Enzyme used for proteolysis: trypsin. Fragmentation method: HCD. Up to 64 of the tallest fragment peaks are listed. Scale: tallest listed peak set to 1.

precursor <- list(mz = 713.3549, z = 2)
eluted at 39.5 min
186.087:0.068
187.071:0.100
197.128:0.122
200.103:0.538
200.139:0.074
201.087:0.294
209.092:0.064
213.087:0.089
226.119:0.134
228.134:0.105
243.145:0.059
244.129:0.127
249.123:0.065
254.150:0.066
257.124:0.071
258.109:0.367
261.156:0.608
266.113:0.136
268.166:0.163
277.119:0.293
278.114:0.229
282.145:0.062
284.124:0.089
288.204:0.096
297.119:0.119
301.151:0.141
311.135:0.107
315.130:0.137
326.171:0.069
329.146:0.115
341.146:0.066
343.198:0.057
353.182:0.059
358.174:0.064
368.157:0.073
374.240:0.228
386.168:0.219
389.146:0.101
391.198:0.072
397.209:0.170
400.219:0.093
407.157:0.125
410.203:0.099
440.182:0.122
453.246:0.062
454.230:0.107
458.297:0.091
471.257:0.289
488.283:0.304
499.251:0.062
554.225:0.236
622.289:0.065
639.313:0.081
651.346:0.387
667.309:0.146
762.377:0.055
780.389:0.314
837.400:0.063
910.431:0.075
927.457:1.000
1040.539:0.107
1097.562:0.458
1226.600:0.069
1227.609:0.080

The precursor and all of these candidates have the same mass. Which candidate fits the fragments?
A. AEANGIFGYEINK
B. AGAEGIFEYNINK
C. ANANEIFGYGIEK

B; AGAEGIFEYNINK. Matching b and y ions: 5 for A, 13 for B and 2 for C.

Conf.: 99%
Interpreted peaks: 187.071 EG internal, 200.103 b3, 200.139 NI-CO internal, 201.087 AE internal, 228.134 NI internal, 243.145 y2-H2O, 244.129 y2-NH3, 249.123 FE-CO internal, 258.109 GAE internal, 261.156 y2, 277.119 FE internal, 278.114 YN internal, 301.151 a4, 311.135 b4-H2O, 315.130 GAEG internal, 329.146 b4, 358.174 a5, 368.157 b5-H2O, 374.240 y3, 386.168 b5, 389.146 EYN-H2O internal, 391.198 YNI internal, 407.157 EYN internal, 440.182 FEY internal, 471.257 y4-NH3, 488.283 y4, 499.251 b6, 554.225 FEYN internal, 651.346 y5, 762.377 y6-H2O, 780.389 y6, 910.431 y7-NH3, 927.457 y7, 1040.539 y8, 1097.562 y9, 1226.600 y10, 1227.609 y10+i